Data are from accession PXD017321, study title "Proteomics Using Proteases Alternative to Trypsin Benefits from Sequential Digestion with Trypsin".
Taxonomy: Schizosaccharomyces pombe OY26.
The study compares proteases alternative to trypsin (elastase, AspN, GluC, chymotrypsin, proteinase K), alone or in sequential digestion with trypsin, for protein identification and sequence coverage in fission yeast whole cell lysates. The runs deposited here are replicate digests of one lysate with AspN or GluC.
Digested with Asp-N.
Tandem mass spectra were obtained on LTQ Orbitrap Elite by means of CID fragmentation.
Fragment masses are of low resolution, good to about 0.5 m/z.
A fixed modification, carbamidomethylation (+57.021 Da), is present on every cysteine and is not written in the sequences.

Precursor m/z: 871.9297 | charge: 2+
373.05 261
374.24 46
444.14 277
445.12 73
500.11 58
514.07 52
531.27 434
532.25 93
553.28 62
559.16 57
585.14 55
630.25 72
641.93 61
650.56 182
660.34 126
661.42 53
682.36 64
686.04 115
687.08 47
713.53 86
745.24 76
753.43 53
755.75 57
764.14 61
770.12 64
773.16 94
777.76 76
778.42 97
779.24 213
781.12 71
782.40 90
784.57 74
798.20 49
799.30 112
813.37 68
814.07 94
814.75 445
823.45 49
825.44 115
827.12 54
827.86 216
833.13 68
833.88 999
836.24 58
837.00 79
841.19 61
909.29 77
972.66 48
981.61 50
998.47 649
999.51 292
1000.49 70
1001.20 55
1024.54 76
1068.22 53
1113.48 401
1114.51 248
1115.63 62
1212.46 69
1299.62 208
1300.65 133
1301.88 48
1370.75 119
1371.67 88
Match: DAWAWDKPIEGREVA
Probability: 0.99
Mods: none | Formula: C79H115N21O24 | Error: +1.4 ppm | Protein match: Elongation factor 1-gamma (tef3, P40921) | Location: 389-403 | Observed mass: 1741.845 Da | Order not fixed by the main ion series: K7-P8, G11-R12, E13-A15
Peak annotations: {"y9": 998.47, "y14++": 814.75, "y5": 531.27, "y10": 1113.48, "y9 iso1": 999.51, "b4": 444.14, "b3": 373.05, "y10 iso1": 1114.51, "y13++": 779.24, "y11": 1299.62, "y11++": 650.56, "y11 iso1": 1300.65, "y6": 660.34, "y12": 1370.75, "y12++": 686.04, "y7": 773.16, "y5 iso1": 532.25, "y12 iso1": 1371.67, "b12++": 713.53, "b6": 745.24, "b4 iso1": 445.12, "b5": 630.25, "b10": 1212.46, "y6 iso1": 661.42, "y9-NH3": 981.61, "b3 iso1": 374.24}